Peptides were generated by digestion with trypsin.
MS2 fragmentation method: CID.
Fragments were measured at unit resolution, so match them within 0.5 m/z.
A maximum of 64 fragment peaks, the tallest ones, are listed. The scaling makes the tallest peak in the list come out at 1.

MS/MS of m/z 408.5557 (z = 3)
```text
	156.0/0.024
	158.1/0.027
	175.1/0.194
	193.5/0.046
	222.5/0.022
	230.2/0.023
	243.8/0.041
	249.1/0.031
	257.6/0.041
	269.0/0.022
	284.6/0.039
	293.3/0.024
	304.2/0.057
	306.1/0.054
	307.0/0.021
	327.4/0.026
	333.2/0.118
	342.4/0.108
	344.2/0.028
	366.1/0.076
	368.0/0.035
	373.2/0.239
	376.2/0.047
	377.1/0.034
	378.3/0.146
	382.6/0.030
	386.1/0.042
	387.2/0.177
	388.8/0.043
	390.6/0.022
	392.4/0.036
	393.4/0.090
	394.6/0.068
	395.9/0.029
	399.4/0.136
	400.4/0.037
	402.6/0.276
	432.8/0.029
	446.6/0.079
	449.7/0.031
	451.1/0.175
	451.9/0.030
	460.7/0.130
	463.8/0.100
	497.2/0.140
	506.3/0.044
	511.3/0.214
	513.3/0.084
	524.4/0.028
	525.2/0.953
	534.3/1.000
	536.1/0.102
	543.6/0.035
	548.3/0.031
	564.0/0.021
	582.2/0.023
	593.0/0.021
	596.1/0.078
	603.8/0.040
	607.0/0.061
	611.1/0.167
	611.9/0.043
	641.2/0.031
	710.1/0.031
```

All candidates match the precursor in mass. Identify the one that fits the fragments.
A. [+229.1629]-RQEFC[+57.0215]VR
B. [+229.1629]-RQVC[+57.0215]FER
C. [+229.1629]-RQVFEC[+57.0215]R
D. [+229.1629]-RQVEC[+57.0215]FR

[+229.1629]-RQVC[+57.0215]FER, option B. Matched b and y ions per candidate: 7 for A, 13 for B, 10 for C and 10 for D.

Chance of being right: 0.98
Identified fragments: 175.1 (y1) | 304.2 (y2) | 451.1 (y3) | 611.1 (y4) | 386.1 (b1) | 387.2 (b4++) | 460.7 (b5++) | 525.2 (b6++) | 497.2 (b2-NH3) | 378.3 (b4-H2O++) | 402.6 (parent-H2O+++) | 451.9 (y3 isotope) | 611.9 (y4 isotope)